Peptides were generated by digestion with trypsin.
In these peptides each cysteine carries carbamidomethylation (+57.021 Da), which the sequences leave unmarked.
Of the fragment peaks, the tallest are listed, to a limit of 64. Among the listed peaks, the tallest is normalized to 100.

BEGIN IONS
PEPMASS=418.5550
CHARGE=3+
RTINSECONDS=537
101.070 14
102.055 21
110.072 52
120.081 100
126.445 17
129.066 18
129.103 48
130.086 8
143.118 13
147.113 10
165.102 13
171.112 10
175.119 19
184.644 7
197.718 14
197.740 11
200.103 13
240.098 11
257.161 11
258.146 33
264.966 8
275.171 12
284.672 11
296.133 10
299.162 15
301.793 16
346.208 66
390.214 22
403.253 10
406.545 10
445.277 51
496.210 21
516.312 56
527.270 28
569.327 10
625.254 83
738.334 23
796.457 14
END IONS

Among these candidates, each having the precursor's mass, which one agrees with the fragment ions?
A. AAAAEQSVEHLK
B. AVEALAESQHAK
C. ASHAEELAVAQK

The answer is C, ASHAEELAVAQK. Matching the b and y ions to the spectrum gives 1 for A, 2 for B and 9 for C.

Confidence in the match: 99%
Ion assignments: imm. Q (101.07), imm. E (102.06), imm. H (110.07), y1-H2O (129.10), y1-NH3 (130.09), internal AV-CO (143.12), y1 (147.11), internal AV (171.11), internal AQ (200.10), y2-H2O (257.16), y2-NH3 (258.15), y2 (275.17), b3 (296.13), y3 (346.21), y4 (445.28), b5 (496.21), y5 (516.31), b6 (625.25), b7 (738.33)